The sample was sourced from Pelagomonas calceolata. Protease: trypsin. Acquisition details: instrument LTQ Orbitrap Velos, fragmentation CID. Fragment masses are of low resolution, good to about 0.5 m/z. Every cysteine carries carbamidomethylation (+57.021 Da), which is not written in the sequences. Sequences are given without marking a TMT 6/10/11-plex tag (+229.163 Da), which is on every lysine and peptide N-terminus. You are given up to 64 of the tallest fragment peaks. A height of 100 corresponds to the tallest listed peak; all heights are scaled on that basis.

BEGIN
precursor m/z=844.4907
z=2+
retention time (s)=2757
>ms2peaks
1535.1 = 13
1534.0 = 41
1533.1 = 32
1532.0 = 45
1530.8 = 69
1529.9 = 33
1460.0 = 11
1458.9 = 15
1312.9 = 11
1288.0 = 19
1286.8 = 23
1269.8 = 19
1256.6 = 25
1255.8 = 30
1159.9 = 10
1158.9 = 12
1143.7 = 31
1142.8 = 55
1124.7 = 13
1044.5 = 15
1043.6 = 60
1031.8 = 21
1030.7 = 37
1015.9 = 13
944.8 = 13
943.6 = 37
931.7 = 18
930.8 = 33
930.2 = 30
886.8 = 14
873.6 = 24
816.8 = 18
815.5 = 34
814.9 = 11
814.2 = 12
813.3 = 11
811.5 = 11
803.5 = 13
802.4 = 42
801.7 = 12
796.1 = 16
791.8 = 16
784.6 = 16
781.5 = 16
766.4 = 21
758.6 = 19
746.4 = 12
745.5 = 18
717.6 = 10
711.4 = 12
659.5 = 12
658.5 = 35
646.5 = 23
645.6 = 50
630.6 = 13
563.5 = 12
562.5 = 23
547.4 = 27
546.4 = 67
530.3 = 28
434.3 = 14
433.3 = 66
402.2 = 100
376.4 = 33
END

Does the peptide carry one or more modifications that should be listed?
Nope.

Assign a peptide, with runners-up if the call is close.
GDQQSGAGIVLGK - high, 99%

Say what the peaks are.
b2 = 402.2, y3 = 546.4, y2 = 433.3, b9 = 1043.6, b10 = 1142.8, y4 = 645.6, b6 = 802.4, y9 = 1030.7, y8 = 943.6, b4 = 658.5, y6 = 815.5, y1 = 376.4, b10 isotope = 1143.7, b11 = 1255.8, b3 = 530.3, y3 isotope = 547.4, b11 isotope = 1256.6, b7 = 873.6, y11 = 1286.8, y4 isotope = 646.5, y9 isotope = 1031.8, y11-NH3 = 1269.8, y11 isotope = 1288.0, y5 = 758.6, b5 = 745.5, b9 isotope = 1044.5, y2 isotope = 434.3, y7 = 886.8, b6 isotope = 803.5, b10-H2O = 1124.7, b4 isotope = 659.5, y10 = 1158.9, b12 = 1312.9, y10 isotope = 1159.9

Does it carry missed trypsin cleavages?
No.

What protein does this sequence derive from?
2-isopropylmalate synthase (PECAL_6P04020, A0A8J2SZ46), residues 390 to 402 (other genes whose proteins hold it: 1).

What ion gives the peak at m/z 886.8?
It is y7 at m/z 886.8: the last 7 residues (AGIVLGK), charge 1+.